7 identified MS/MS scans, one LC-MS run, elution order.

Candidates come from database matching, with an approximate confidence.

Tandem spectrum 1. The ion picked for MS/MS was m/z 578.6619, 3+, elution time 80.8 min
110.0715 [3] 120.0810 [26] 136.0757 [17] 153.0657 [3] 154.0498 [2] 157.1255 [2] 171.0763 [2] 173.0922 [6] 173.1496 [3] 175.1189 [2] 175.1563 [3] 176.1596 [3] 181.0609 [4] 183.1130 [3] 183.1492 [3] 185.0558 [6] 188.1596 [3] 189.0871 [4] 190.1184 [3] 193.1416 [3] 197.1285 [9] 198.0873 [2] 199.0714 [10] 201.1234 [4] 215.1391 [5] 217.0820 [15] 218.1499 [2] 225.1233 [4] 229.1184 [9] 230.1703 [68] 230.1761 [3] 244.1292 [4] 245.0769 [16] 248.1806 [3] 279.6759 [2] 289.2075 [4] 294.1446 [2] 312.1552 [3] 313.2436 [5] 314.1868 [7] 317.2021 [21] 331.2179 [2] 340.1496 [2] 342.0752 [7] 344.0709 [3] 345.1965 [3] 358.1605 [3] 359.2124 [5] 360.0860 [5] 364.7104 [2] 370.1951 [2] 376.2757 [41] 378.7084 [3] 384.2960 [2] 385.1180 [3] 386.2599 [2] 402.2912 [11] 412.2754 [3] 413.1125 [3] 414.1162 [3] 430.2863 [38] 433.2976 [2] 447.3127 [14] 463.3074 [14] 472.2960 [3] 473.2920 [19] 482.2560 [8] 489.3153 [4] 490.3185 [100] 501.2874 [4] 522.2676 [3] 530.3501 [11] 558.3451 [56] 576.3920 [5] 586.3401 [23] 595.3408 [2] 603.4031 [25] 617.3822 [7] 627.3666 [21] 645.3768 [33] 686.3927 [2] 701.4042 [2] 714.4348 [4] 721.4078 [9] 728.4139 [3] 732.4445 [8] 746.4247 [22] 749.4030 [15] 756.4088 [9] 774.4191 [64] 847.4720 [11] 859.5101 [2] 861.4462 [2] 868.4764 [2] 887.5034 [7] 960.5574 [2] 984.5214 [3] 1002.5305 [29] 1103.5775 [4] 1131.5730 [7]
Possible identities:
1) (+229.16)-SLQSELDEINK(+229.16) - 99%
Molecular formula: C69[13C]8H130N16[15N]2O26
Measured neutral mass: 1732.964 Da
Ions assigned: {"y_1": 376.2757, "y_2": 490.3185, "y_3": 603.4031, "y_4": 732.4445, "y_5": 847.4720, "y_6": 960.5574, "b_1": 317.2021, "b_2": 430.2863, "b_3": 558.3451, "b_4": 645.3768, "b_5": 774.4191, "b_6": 887.5034, "b_7": 1002.5305, "b_8": 1131.5730, "y_2-NH3": 473.2920, "y_4-H2O": 714.4348, "b_2-H2O": 412.2754, "b_4-H2O": 627.3666, "b_5-H2O": 756.4088, "b_7-H2O": 984.5214, "a_1": 289.2075, "a_2": 402.2912, "a_3": 530.3501, "a_4": 617.3822, "a_5": 746.4247, "a_6": 859.5101, "a_8": 1103.5775, "int(SE-CO)": 189.0871, "int(SE-H2O)": 199.0714, "int(LD-CO)": 201.1234, "int(SE)": 217.0820, "int(LD)": 229.1184, "int(DE)": 245.0769, "int(ELD-H2O)": 340.1496, "int(ELD)": 358.1605, "whole tag": 230.1703}

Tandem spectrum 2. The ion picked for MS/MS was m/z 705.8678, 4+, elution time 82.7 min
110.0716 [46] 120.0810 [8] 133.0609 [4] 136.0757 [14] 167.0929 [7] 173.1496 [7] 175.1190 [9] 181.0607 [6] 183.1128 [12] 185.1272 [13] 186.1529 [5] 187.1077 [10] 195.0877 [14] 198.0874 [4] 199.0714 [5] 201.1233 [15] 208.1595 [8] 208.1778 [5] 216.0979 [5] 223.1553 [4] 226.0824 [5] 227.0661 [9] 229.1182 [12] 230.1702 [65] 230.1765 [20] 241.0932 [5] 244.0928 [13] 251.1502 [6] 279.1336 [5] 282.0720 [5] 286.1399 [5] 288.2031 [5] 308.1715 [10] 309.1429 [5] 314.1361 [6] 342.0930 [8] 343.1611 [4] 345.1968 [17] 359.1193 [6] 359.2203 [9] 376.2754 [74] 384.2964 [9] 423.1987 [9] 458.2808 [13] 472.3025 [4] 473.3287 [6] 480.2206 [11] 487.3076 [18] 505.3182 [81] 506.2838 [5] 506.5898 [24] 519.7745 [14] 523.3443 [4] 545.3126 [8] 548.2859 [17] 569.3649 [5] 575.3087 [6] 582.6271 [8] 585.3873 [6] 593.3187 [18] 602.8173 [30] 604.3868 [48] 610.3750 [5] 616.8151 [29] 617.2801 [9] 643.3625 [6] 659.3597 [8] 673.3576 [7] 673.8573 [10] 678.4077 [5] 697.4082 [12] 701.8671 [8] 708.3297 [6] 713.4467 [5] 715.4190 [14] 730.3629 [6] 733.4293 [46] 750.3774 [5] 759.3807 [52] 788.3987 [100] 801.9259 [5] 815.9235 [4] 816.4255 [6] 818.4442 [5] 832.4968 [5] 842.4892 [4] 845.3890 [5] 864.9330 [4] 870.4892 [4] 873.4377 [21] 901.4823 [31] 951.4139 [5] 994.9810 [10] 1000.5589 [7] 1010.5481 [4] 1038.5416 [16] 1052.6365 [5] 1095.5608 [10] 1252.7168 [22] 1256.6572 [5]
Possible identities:
1) (+229.16)-DLSQDIHGHLGDIDQDVEVEK(+229.16) - 99%
Molecular formula: C115[13C]8H196N30[15N]2O43
Measured neutral mass: 2819.442 Da
Ions assigned: {"y_1": 376.2754, "y_2": 505.3182, "y_3": 604.3868, "y_4": 733.4293, "y_5": 832.4968, "b_1": 345.1968, "b_2": 458.2808, "b_3": 545.3126, "b_5": 788.3987, "b_6": 901.4823, "b_7": 1038.5416, "b_7²⁺": 519.7745, "b_8": 1095.5608, "b_8²⁺": 548.2859, "b_9²⁺": 616.8151, "b_10²⁺": 673.3576, "b_11²⁺": 701.8671, "b_12²⁺": 759.3807, "b_12³⁺": 506.5898, "b_13²⁺": 815.9235, "b_14²⁺": 873.4377, "b_14³⁺": 582.6271, "b_16²⁺": 994.9810, "y_2-H2O": 487.3076, "y_4-H2O": 715.4190, "b_12-H2O²⁺": 750.3774, "a_7": 1010.5481, "int(HG-CO)": 167.0929, "int(LS-H2O)": 183.1128, "int(HG)": 195.0877, "int(SQ-H2O)": 198.0874, "int(LS)": 201.1233, "int(SQ)": 216.0979, "int(IH-CO)": 223.1553, "int(DI)": 229.1182, "int(QD)": 244.0928, "int(IH)": 251.1502, "int(LGD)": 286.1399, "int(IHG)": 308.1715, "int(QDV)": 343.1611, "int(DQD)": 359.1193, "int(DIHG)": 423.1987, "Imm-H": 110.0716, "whole tag": 230.1702, "b_10²⁺ iso1": 673.8573, "b_13²⁺ iso1": 816.4255}

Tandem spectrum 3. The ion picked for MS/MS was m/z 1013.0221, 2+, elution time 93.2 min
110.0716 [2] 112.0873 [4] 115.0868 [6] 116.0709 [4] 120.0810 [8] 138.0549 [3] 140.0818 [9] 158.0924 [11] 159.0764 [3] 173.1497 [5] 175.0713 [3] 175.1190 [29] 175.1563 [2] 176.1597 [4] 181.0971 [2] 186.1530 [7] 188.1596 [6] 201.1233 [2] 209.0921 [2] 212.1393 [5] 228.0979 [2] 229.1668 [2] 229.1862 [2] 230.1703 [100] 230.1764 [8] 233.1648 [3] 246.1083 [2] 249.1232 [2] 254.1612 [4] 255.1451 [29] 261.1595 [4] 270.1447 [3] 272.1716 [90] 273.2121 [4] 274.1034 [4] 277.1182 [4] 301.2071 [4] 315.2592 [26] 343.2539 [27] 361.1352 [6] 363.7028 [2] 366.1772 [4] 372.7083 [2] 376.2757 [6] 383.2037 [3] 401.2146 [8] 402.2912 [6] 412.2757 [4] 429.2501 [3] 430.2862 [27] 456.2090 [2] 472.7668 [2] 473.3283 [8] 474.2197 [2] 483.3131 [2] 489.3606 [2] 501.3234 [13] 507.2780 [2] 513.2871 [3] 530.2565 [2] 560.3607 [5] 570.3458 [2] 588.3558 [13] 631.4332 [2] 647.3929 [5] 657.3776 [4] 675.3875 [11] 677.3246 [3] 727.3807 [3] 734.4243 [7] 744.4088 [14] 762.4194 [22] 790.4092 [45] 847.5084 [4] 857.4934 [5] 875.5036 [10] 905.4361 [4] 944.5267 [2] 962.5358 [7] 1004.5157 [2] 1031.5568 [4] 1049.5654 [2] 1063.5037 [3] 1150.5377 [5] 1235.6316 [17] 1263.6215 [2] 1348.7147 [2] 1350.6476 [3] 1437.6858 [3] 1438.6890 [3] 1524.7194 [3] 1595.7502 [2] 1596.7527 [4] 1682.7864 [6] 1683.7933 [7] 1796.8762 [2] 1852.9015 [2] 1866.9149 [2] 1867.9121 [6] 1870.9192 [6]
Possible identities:
1) (+229.16)-LSASSSISSADLFEEPR - 99%
Molecular formula: C84[13C]4H142N21[15N]O32
Measured neutral mass: 2024.030 Da
Ions assigned: {"y_1": 175.1190, "y_2": 272.1716, "y_3": 401.2146, "y_4": 530.2565, "y_5": 677.3246, "y_6": 790.4092, "y_7": 905.4361, "y_9": 1063.5037, "y_10": 1150.5377, "y_11": 1263.6215, "y_12": 1350.6476, "y_13": 1437.6858, "y_14": 1524.7194, "y_15": 1595.7502, "y_16": 1682.7864, "b_1": 343.2539, "b_2": 430.2862, "b_3": 501.3234, "b_4": 588.3558, "b_5": 675.3875, "b_6": 762.4194, "b_7": 875.5036, "b_8": 962.5358, "b_9": 1049.5654, "b_11": 1235.6316, "b_12": 1348.7147, "y_1-NH3": 158.0924, "y_2-H2O": 254.1612, "y_2-NH3": 255.1451, "y_3-H2O": 383.2037, "b_2-H2O": 412.2757, "b_3-H2O": 483.3131, "b_4-H2O": 570.3458, "b_5-H2O": 657.3776, "b_6-H2O": 744.4088, "b_7-H2O": 857.4934, "b_8-H2O": 944.5267, "b_9-H2O": 1031.5568, "a_1": 315.2592, "a_2": 402.2912, "a_3": 473.3283, "a_4": 560.3607, "a_5": 647.3929, "a_6": 734.4243, "a_7": 847.5084, "precursor-NH3²⁺": 1004.5157, "int(SA)": 159.0764, "int(SS)": 175.0713, "int(SI)": 201.1233, "int(SAS-H2O)": 228.0979, "int(LF-CO)": 233.1648, "int(SAS)": 246.1083, "int(FE-CO)": 249.1232, "int(LF)": 261.1595, "int(SAD)": 274.1034, "int(FE)": 277.1182, "int(SSAD)": 361.1352, "Imm-R-NH3": 112.0873, "Imm-F": 120.0810, "whole tag": 230.1703, "y_13 iso1": 1438.6890, "y_15 iso1": 1596.7527, "y_16 iso1": 1683.7933}

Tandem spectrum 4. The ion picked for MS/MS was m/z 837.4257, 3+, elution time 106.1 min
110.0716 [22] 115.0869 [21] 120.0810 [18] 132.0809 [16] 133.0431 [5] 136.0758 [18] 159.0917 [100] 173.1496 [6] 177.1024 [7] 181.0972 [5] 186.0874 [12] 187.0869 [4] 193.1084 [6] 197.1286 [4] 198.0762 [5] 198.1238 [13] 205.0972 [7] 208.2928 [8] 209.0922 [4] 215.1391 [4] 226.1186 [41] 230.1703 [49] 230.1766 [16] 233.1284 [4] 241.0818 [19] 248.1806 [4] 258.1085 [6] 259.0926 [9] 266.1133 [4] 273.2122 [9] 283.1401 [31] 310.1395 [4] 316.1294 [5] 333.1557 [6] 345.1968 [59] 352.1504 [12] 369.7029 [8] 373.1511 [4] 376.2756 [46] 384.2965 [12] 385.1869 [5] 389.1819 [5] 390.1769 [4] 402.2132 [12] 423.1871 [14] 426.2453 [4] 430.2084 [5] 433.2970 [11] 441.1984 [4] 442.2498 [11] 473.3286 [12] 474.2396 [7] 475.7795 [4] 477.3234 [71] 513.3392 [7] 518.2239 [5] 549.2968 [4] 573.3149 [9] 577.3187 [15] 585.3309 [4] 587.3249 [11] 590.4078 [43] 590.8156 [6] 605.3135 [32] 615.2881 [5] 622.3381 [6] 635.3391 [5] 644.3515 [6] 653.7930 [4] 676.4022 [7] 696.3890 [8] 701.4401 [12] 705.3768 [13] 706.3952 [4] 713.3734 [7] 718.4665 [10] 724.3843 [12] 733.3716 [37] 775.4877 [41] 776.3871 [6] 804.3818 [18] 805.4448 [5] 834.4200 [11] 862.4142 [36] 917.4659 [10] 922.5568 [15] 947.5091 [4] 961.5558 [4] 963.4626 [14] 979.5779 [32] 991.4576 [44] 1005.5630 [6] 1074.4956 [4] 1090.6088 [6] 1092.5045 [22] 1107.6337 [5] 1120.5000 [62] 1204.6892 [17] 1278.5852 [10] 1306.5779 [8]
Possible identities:
1) (+229.16)-DPYQEEEWPQGFGQLTK(+229.16) - 99%
Molecular formula: C109[13C]8H170N24[15N]2O35
Measured neutral mass: 2509.255 Da
Ions assigned: {"y_1": 376.2756, "y_2": 477.3234, "y_3": 590.4078, "y_4": 718.4665, "y_5": 775.4877, "y_6": 922.5568, "y_7": 979.5779, "y_8": 1107.6337, "y_9": 1204.6892, "b_1": 345.1968, "b_2": 442.2498, "b_3": 605.3135, "b_4": 733.3716, "b_5": 862.4142, "b_6": 991.4576, "b_7": 1120.5000, "b_8": 1306.5779, "y_4-NH3": 701.4401, "y_8-NH3": 1090.6088, "a_3": 577.3187, "a_4": 705.3768, "a_5": 834.4200, "a_6": 963.4626, "a_7": 1092.5045, "a_8": 1278.5852, "int(GF-CO)": 177.1024, "int(QG)": 186.0874, "int(LT-H2O)": 197.1286, "int(PQ-CO)": 198.1238, "int(GF)": 205.0972, "int(LT)": 215.1391, "int(PQ)": 226.1186, "int(EE-H2O)": 241.0818, "int(QE)": 258.1085, "int(EE)": 259.0926, "int(PQG)": 283.1401, "int(EW)": 316.1294, "int(QGF)": 333.1557, "int(PYQ)": 389.1819, "int(QGFG)": 390.1769, "int(PQGF)": 430.2084, "int(PYQE)": 518.2239, "int(PQGFGQ)": 615.2881, "Imm-F": 120.0810, "Imm-Y": 136.0758, "Imm-W": 159.0917, "whole tag": 230.1703}

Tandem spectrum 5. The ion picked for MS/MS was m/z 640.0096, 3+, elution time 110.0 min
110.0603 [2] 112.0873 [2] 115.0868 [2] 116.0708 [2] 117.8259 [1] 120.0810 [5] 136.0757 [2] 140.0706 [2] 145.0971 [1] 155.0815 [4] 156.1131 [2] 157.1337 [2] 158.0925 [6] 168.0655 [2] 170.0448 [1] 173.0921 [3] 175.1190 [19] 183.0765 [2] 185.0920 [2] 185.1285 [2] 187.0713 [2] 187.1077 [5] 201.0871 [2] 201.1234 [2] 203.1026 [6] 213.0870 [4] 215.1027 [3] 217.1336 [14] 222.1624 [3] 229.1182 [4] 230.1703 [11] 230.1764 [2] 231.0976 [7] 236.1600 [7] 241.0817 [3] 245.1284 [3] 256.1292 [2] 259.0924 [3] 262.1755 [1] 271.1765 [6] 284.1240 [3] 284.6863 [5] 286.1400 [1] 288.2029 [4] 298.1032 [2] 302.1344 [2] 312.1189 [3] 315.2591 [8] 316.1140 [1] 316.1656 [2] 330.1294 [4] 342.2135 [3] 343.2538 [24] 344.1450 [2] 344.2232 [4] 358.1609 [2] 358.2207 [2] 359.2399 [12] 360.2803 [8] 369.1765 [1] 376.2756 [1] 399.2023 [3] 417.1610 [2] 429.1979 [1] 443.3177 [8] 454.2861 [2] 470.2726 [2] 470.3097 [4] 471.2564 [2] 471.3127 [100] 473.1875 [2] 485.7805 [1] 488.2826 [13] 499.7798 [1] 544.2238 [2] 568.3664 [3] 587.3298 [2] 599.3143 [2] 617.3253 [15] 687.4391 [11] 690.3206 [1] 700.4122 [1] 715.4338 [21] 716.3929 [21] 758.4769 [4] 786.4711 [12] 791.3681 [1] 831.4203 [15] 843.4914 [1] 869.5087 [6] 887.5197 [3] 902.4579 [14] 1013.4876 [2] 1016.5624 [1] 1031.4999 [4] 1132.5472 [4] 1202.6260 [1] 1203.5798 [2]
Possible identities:
1) (+229.16)-LQPFATEADVEEALR - 99%
Molecular formula: C82[13C]4H137N20[15N]O28
Measured neutral mass: 1917.007 Da
Ions assigned: {"y_1": 175.1190, "y_2": 288.2029, "y_3": 359.2399, "y_4": 488.2826, "y_5": 617.3253, "y_6": 716.3929, "y_7": 831.4203, "y_8": 902.4579, "y_9": 1031.4999, "y_10": 1132.5472, "y_11": 1203.5798, "b_1": 343.2538, "b_2": 471.3127, "b_3": 568.3664, "b_4": 715.4338, "b_5": 786.4711, "b_6": 887.5197, "b_7": 1016.5624, "b_9": 1202.6260, "y_1-NH3": 158.0925, "y_2-NH3": 271.1765, "y_3-NH3": 342.2135, "y_4-H2O": 470.2726, "y_4-NH3": 471.2564, "y_5-H2O": 599.3143, "y_9-H2O": 1013.4876, "b_2-NH3": 454.2861, "b_6-H2O": 869.5087, "a_1": 315.2591, "a_2": 443.3177, "a_4": 687.4391, "a_5": 758.4769, "int(AT-CO)": 145.0971, "int(AT-H2O)": 155.0815, "int(AL-CO)": 157.1337, "int(AT)": 173.0921, "int(EA-H2O)": 183.0765, "int(AL)": 185.1285, "int(AD)": 187.0713, "int(DV-CO)": 187.1077, "int(EA)": 201.0871, "int(VE-CO)": 201.1234, "int(TE-CO)": 203.1026, "int(TE-H2O)": 213.0870, "int(DV)": 215.1027, "int(PF-CO)": 217.1336, "int(VE)": 229.1182, "int(TE)": 231.0976, "int(EE-H2O)": 241.0817, "int(PF)": 245.1284, "int(EE)": 259.0924, "int(ATE-H2O)": 284.1240, "int(ADV)": 286.1400, "int(EAD-H2O)": 298.1032, "int(ATE)": 302.1344, "int(EEA-H2O)": 312.1189, "int(EAD)": 316.1140, "int(PFA)": 316.1656, "int(EEA)": 330.1294, "int(DVE)": 344.1450, "int(VEE)": 358.1609, "int(TEAD)": 417.1610, "int(VEEA)": 429.1979, "int(DVEE)": 473.1875, "Imm-R-NH3": 112.0873, "Imm-F": 120.0810, "whole tag": 230.1703}

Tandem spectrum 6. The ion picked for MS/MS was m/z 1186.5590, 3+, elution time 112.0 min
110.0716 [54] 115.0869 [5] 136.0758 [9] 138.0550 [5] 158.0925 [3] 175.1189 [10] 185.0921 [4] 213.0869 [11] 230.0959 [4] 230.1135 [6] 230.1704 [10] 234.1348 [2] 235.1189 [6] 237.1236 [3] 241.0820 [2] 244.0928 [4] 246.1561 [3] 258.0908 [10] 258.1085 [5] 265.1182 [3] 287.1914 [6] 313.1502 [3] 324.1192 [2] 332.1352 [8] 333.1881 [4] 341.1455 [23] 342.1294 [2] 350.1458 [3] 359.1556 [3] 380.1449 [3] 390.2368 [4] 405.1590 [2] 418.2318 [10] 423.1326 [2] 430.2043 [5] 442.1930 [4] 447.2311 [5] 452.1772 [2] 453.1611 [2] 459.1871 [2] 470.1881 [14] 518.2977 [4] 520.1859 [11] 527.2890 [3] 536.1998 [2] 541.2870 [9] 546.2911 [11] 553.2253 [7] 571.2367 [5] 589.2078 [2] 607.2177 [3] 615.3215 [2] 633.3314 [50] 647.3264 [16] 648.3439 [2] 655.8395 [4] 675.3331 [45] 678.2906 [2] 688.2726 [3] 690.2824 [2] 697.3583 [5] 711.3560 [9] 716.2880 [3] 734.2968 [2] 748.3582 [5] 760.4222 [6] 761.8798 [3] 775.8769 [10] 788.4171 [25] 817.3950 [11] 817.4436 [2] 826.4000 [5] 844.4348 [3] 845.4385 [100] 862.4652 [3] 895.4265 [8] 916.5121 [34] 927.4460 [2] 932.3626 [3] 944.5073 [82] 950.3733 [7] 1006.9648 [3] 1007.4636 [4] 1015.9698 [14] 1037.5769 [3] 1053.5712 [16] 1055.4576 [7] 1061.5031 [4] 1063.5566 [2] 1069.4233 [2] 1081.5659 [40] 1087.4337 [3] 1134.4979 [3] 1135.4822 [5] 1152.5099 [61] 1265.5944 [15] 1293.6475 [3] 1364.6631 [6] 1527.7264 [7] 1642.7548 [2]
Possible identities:
1) (+229.16)-GMQELGVHPDQETYTDYVIPC(+57.02)FDSVNSAR - 99%
Molecular formula: C151[13C]4H234N39[15N]O52S2
Measured neutral mass: 3556.655 Da
Ions assigned: {"y_1": 175.1189, "y_2": 246.1561, "y_3": 333.1881, "y_4": 447.2311, "y_6": 633.3314, "y_7": 748.3582, "y_8": 895.4265, "y_9": 1055.4576, "y_10": 1152.5099, "y_11": 1265.5944, "y_12": 1364.6631, "y_13": 1527.7264, "y_14": 1642.7548, "b_1": 287.1914, "b_2": 418.2318, "b_3": 546.2911, "b_4": 675.3331, "b_5": 788.4171, "b_6": 845.4385, "b_7": 944.5073, "b_8": 1081.5659, "b_8²⁺": 541.2870, "b_10": 1293.6475, "b_10²⁺": 647.3264, "b_11²⁺": 711.3560, "b_12²⁺": 775.8769, "b_13²⁺": 826.4000, "b_16²⁺": 1015.9698, "y_1-NH3": 158.0925, "y_4-NH3": 430.2043, "y_6-H2O": 615.3215, "y_10-H2O": 1134.4979, "y_10-NH3": 1135.4822, "b_8-H2O": 1063.5566, "b_13-H2O²⁺": 817.3950, "b_16-H2O²⁺": 1006.9648, "b_16-NH3²⁺": 1007.4636, "a_2": 390.2368, "a_3": 518.2977, "a_5": 760.4222, "a_6": 817.4436, "a_7": 916.5121, "a_8": 1053.5712, "int(PD-CO)": 185.0921, "int(PD)": 213.0869, "int(PC(+57.02)-CO)": 230.0959, "int(QE-CO)": 230.1135, "int(HP)": 235.1189, "int(TY-CO)": 237.1236, "int(DQ)": 244.0928, "int(PC(+57.02))": 258.0908, "int(QE)": 258.1085, "int(TY)": 265.1182, "int(PDQ)": 341.1455, "int(HPD)": 350.1458, "int(QET)": 359.1556, "int(YTD)": 380.1449, "int(PC(+57.02)F)": 405.1590, "int(C(+57.02)FD)": 423.1326, "int(PDQE)": 470.1881, "int(PC(+57.02)FD)": 520.1859, "int(PDQET)": 571.2367, "int(PC(+57.02)FDS)": 607.2177, "int(PDQETY)": 734.2968, "Imm-H": 110.0716, "Imm-Y": 136.0758, "whole tag": 230.1704}

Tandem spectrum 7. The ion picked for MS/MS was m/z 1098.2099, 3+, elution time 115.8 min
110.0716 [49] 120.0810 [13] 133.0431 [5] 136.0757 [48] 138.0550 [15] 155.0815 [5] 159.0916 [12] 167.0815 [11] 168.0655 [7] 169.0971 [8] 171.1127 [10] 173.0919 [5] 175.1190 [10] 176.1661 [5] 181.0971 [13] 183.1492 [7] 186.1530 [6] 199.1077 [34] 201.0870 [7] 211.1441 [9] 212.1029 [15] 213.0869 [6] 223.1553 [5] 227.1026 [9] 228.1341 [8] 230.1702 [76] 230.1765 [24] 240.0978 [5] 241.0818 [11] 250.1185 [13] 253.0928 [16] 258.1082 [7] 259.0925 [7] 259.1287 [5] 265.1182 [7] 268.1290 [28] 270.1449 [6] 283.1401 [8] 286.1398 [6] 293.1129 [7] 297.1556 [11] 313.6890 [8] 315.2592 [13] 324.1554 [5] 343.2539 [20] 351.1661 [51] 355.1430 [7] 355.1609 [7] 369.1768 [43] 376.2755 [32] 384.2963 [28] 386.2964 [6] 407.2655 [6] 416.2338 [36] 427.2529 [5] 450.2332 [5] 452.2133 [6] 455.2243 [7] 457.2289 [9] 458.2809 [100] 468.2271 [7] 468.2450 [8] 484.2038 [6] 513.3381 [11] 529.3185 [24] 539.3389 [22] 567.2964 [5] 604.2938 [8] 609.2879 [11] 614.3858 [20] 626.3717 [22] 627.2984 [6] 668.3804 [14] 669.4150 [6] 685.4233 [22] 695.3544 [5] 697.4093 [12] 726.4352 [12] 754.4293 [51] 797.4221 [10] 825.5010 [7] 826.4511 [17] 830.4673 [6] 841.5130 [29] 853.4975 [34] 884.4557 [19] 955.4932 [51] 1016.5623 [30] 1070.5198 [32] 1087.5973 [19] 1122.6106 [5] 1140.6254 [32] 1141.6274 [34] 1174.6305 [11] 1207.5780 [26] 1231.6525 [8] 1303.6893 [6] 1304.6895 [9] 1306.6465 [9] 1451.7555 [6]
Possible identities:
1) (+229.16)-LDPAQVYASGPNAWDTAVHDASEEYK(+229.16) - 99%
Molecular formula: C141[13C]8H220N34[15N]2O48
Measured neutral mass: 3291.608 Da
Ions assigned: {"y_1": 376.2755, "y_2": 539.3389, "y_3": 668.3804, "y_4": 797.4221, "y_5": 884.4557, "y_6": 955.4932, "y_7": 1070.5198, "y_8": 1207.5780, "y_8²⁺": 604.2938, "y_9": 1306.6465, "b_1": 343.2539, "b_2": 458.2809, "b_4": 626.3717, "b_5": 754.4293, "b_6": 853.4975, "b_7": 1016.5623, "b_8": 1087.5973, "b_9": 1174.6305, "b_10": 1231.6525, "a_1": 315.2592, "a_5": 726.4352, "a_6": 825.5010, "int(PNA)": 283.1401, "int(PAQ)": 297.1556, "Imm-H": 110.0716, "Imm-Y": 136.0757, "Imm-W": 159.0916, "whole tag": 230.1702}

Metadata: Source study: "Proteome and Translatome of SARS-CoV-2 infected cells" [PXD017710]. The sample was taken from Homo sapiens. Experimental condition: run type: fraction series; material: cells; fraction: 3. Digestion of the proteins employed trypsin. The peptide ions were fragmented by HCD; the mass spectrometer was Q Exactive HF.